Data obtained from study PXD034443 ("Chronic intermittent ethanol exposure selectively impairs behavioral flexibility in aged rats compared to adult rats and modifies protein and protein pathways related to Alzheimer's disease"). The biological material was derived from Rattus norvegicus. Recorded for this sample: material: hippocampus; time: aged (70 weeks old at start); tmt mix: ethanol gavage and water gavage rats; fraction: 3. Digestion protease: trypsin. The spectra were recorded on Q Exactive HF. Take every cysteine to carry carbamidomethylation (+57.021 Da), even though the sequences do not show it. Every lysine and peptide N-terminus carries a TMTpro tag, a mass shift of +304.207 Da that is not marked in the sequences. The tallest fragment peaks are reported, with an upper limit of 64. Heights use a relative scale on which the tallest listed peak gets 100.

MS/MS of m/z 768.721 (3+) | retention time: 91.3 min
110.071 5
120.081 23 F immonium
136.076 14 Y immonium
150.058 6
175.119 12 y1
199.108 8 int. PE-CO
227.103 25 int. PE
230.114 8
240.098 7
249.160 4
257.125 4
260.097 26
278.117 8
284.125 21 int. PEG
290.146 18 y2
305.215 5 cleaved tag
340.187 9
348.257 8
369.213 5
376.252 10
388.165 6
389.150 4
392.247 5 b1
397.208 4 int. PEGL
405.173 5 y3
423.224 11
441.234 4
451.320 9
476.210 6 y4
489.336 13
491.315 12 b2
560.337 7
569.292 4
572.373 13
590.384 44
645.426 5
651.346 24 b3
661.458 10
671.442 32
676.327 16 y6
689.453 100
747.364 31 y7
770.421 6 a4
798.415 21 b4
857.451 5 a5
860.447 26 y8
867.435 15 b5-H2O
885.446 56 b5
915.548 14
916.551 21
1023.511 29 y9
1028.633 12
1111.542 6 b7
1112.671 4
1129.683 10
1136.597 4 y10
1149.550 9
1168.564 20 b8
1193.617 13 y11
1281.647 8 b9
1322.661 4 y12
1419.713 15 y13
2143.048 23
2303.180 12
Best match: SVCFSPEGLYLATVADDR - confident
PTMs: only the fixed ones
Elemental formula: C95[13C]7H159N23[15N]2O33S
Intensity explained: 50%
Cleavages seen: 16 of 17
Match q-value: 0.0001
Precursor neutral mass: 2303.141 Da
Stretches of unproven order: T13-V14